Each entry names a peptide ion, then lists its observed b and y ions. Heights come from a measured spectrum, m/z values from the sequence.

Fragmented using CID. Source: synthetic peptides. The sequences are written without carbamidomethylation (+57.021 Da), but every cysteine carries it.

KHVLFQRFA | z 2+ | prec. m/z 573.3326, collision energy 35
237.123 80 y2
266.161 30 b2
365.230 40 b3
391.221 20 y6^2+
393.224 20 y3
455.275 20 b7^2+
478.314 30 b4
509.285 999 y8^2+
521.283 50 y4
528.809 60 b8^2+
625.382 20 b5
668.352 120 y5
781.436 340 y6
880.504 250 y7
1017.563 70 y8

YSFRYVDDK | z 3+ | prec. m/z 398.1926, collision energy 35
147.113 60 y1
251.103 220 b2
262.140 430 y2
277.640 30 b4^2+
359.171 20 b5^2+
377.167 190 y3
408.706 20 b6^2+
466.219 260 b7^2+
471.738 999 y7^2+
476.235 50 y4
515.254 949 y8^2+
523.733 90 b8^2+
554.272 10 b4
639.298 20 y5
717.336 10 b5

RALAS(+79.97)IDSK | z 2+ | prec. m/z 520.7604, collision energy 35
147.113 10 y1
228.146 40 b2
234.145 999 y2
341.230 60 b3
346.678 30 b6^2+
349.172 80 y3
350.649 20 y6^2+
404.192 30 b7^2+
407.191 40 y7^2+
412.267 130 b4
442.710 30 y8^2+
447.708 40 b8^2+
462.256 609 y4
579.265 20 b5
629.254 70 y5
692.349 20 b6
700.291 20 y6
807.376 460 b7
813.375 30 y7
884.412 20 y8
894.408 90 b8

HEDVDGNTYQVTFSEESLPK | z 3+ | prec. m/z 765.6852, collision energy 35
244.166 170 y2
327.130 10 b6^2+
357.250 150 y3
382.136 10 b3
384.151 20 b7^2+
434.675 30 b8^2+
444.282 110 y4
468.737 30 y8^2+
516.207 30 b9^2+
519.261 50 y9^2+
568.795 30 y10^2+
573.324 60 y5
580.236 110 b10^2+
596.231 10 b5
629.770 270 b11^2+
632.825 70 y11^2+
653.253 40 b6
680.294 210 b12^2+
702.367 140 y6
714.356 50 y12^2+
753.828 220 b13^2+
789.399 320 y7
797.344 110 b14^2+
821.902 20 y14^2+
850.412 40 y15^2+
861.866 40 b15^2+
868.343 100 b8
907.926 20 y16^2+
926.387 100 b16^2+
936.467 240 y8
957.460 20 y17^2+
969.903 559 b17^2+
1014.973 30 y18^2+
1026.445 999 b18^2+
1031.406 110 b9
1037.515 260 y9
1074.971 70 b19^2+
1136.583 110 y10
1159.465 70 b10
1258.533 30 b11
1264.642 80 y11
1359.581 10 b12

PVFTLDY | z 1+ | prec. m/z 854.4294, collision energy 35
297.108 20 y2
344.197 190 b3
410.192 30 y3
445.245 220 b4
511.240 50 y4
558.329 330 b5
658.308 150 y5
673.356 999 b6

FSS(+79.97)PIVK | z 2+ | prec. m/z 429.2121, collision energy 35
147.113 220 y1
228.663 70 y4^2+
235.108 310 b2
246.181 170 y2
312.162 40 y5^2+
355.678 130 y6^2+
359.265 70 y3
402.106 310 b3
456.318 480 y4
499.159 60 b4
612.243 350 b5
623.316 819 y5
710.348 999 y6
711.311 400 b6

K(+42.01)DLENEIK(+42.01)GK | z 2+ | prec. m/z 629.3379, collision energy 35
204.134 310 y2
286.140 450 b2
374.240 819 y3
399.224 470 b3
486.772 30 y8^2+
487.324 460 y4
527.774 30 b8^2+
528.266 280 b4
544.285 10 y9^2+
616.366 210 y5
642.309 80 b5
730.409 789 y6
771.352 180 b6
859.452 619 y7
884.436 290 b7
972.536 999 y8
1054.542 519 b8
1087.563 170 y9
1111.563 90 b9